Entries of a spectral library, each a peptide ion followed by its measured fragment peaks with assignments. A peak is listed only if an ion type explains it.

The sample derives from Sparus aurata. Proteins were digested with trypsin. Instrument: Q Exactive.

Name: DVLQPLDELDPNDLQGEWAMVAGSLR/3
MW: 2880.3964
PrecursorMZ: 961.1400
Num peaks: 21
215.102 72 b2
242.149 36 internal-LQ
326.170 27 internal-PLD
327.129 40 internal-DPN
328.186 49 b3
432.255 67 y4
442.155 16 internal-DPND
456.242 22 b4
503.293 56 y5
568.270 19 internal-PNDLQ
602.360 49 y6
683.325 84 internal-PLDELD
733.398 58 y7
804.434 83 y8
990.515 81 y9
1023.535 19 b9
1176.581 100 y11
1304.634 30 y12
1726.824 15 y16-NH3
1743.836 16 y16
1744.848 35 b16-H2O
Probability correct: 0.99